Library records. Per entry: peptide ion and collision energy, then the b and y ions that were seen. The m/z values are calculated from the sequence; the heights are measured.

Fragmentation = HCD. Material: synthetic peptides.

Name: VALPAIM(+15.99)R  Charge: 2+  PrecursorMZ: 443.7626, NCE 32
171.113 79 b_2
175.119 11 y_1
284.197 5 b_3
302.168 67 y_5^2
322.154 3 y_2
358.710 5 y_6^2
435.238 11 y_3
506.276 25 y_4
603.328 100 y_5
716.412 11 y_6
787.449 6 y_7

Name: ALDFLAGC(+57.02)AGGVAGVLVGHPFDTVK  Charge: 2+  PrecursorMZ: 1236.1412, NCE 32
147.113 5 y_1
185.128 14 b_2
246.181 3 y_2
300.155 57 b_3
347.229 15 y_3
447.224 56 b_4
462.256 9 y_4
560.308 21 b_5
609.324 5 y_5
631.345 14 b_6
670.372 4 y_13^2
688.366 12 b_7
706.377 100 y_6
843.436 14 y_7
848.397 6 b_8
883.456 3 b_19^2
900.457 52 y_8
919.434 4 b_9
920.972 3 y_19^2
956.491 4 y_20^2
999.526 20 y_9
1005.517 2 b_21^2
1033.477 6 b_11
1112.610 25 y_10
1132.546 5 b_12
1203.583 4 b_13
1211.678 5 y_11
1268.700 20 y_12
1339.737 27 y_13
1438.805 4 y_14
1495.827 9 y_15
1552.848 22 y_16
1623.885 9 y_17
1783.916 4 y_18
1911.974 6 y_20

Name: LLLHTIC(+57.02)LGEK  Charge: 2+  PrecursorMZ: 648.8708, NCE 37
147.113 65 y_1
227.175 96 b_2
276.155 13 y_2
333.177 59 y_3
340.259 3 b_3
346.229 4 b_6^2
446.261 41 y_4
477.318 13 b_4
479.245 74 y_8^2
535.787 9 y_9^2
578.366 19 b_5
592.329 5 y_10^2
606.292 72 y_5
691.450 8 b_6
719.376 52 y_6
820.423 100 y_7
851.481 9 b_7
957.482 48 y_8
964.565 2 b_8
1021.586 2 b_9
1070.566 18 y_9
1150.629 2 b_10
1183.650 2 y_10

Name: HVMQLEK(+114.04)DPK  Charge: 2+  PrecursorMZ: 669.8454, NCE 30
147.113 7 y_1
237.135 50 b_2
244.166 100 y_2
368.175 6 b_3
496.234 7 b_4
601.330 6 y_4
609.318 4 b_5
730.373 7 y_5
738.360 8 b_6
843.457 7 y_6
971.516 8 y_7
980.498 5 b_7
1095.525 74 b_8
1102.556 57 y_8
1201.625 11 y_9

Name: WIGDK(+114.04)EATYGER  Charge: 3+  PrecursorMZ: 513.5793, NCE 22
175.119 2 y_1
262.627 5 y_4^2
300.171 19 b_2
304.162 1 y_2
313.151 6 y_5^2
348.669 2 y_6^2
361.183 25 y_3
413.190 1 y_7^2
422.203 3 b_6^2
457.722 7 b_7^2
472.219 2 b_4
508.246 35 b_8^2
524.246 34 y_4
534.259 10 y_8^2
589.777 2 b_9^2
591.773 6 y_9^2
620.284 100 y_10^2
625.294 32 y_5
676.826 25 y_11^2
696.331 19 y_6
714.357 1 b_5
825.374 7 y_7
843.400 3 b_6
914.437 4 b_7
1015.484 3 b_8

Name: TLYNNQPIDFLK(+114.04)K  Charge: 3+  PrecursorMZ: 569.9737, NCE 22
147.113 3 y_1
215.139 28 b_2
325.205 2 y_4^2
378.202 3 b_3
382.719 2 y_5^2
389.251 5 y_2
487.787 27 y_7^2
492.245 3 b_4
502.335 7 y_3
606.288 4 b_5
608.838 4 y_9^2
649.403 11 y_4
665.859 8 y_10^2
734.347 24 b_6
747.391 100 y_11^2
764.430 51 y_5
803.933 4 y_12^2
831.400 3 b_7
877.514 5 y_6
974.567 27 y_7
1059.510 2 b_9

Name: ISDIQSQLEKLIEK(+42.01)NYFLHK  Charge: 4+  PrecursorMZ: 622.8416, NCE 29
147.113 12 y_1
201.123 70 b_2
284.172 16 y_2
316.150 31 b_3
397.256 11 y_3
411.219 4 y_6^2
496.272 9 y_7^2
544.324 16 y_4
560.793 5 y_8^2
571.806 4 b_10^2
617.335 16 y_9^2
687.377 16 y_16^3
707.388 16 y_5
725.072 18 y_17^3
737.924 13 y_11^2
763.414 27 y_18^3
792.425 56 y_19^3
802.446 19 y_12^2
821.430 21 y_6
858.988 23 y_13^2
923.017 20 y_14^2
966.533 100 y_15^2
991.536 18 y_7
1030.562 35 y_16^2
1087.104 3 y_17^2
1120.579 27 y_8
1142.605 4 b_10
1233.663 9 y_9
1255.689 4 b_11

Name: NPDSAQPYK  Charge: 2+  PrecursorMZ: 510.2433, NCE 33
147.113 49 y_1
212.103 8 b_2
310.176 16 y_2
327.130 2 b_3
407.229 100 y_3
414.162 2 b_4
453.222 48 y_8^2
535.287 11 y_4
606.325 13 y_5
693.357 36 y_6
808.384 43 y_7
905.436 6 y_8

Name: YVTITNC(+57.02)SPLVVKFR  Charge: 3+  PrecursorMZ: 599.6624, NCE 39
175.119 25 y_1
263.139 35 b_2
322.187 14 y_2
364.187 8 b_3
429.782 10 y_7^2
450.282 28 y_3
473.298 2 y_8^2
549.351 36 y_4
553.313 3 y_9^2
610.334 7 y_10^2
648.419 30 y_5
660.858 3 y_11^2
761.503 13 y_6
858.556 100 y_7
945.588 45 y_8
1105.619 25 y_9
1219.662 17 y_10
1320.709 21 y_11

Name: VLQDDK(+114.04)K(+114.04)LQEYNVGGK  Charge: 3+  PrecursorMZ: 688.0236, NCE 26
147.113 5 y_1
204.134 5 y_2
213.160 44 b_2
261.156 22 y_3
341.218 10 b_3
360.224 7 y_4
447.719 6 y_8^2
456.245 5 b_4
474.267 10 y_5
504.261 5 y_9^2
528.278 7 b_7^2
571.272 2 b_5
584.820 6 b_8^2
625.330 9 y_10^2
637.330 21 y_6
648.849 5 b_9^2
713.370 7 b_10^2
746.399 14 y_11^2
766.373 42 y_7
794.902 3 b_11^2
803.913 21 y_12^2
813.410 5 b_6
851.923 3 b_12^2
861.426 75 y_13^2
894.432 44 y_8
925.456 100 y_14^2
981.998 38 y_15^2
1007.516 22 y_9
1055.548 5 b_7
1168.632 4 b_8
1249.654 4 y_10

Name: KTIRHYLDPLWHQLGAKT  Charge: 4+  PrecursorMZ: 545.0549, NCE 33
120.066 82 y_1
230.150 9 b_2
248.160 21 y_2
318.701 9 b_5^2
319.198 6 y_3
376.219 18 y_4
377.714 27 y_7^2
400.232 21 b_6^2
456.774 21 b_7^2
470.754 9 y_8^2
489.303 18 y_5
499.335 3 b_4
514.288 100 b_8^2
520.953 15 b_12^3
562.814 15 b_9^2
563.639 21 b_13^3
575.822 36 y_10^2
601.334 9 b_14^3
617.362 12 y_6
619.356 27 b_10^2
620.341 18 b_15^3
633.336 6 y_11^2
636.394 6 b_5
644.020 9 b_16^3
650.023 6 y_16^3
683.706 12 y_17^3
712.396 9 b_11^2
754.421 12 y_7
780.925 12 b_12^2
799.457 3 b_6
901.497 6 b_14^2
940.500 6 y_8
965.526 3 b_16^2
1027.568 9 b_8

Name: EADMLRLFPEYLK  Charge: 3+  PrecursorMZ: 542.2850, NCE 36
147.113 47 y_1
260.197 28 y_2
325.181 22 y_5^2
423.260 36 y_3
533.308 12 y_8^2
552.303 19 y_4
589.850 28 y_9^2
649.356 100 y_5
655.370 17 y_10^2
712.884 24 y_11^2
716.340 4 b_6
748.403 13 y_12^2
796.424 4 y_6
909.508 3 y_7
1073.545 10 b_9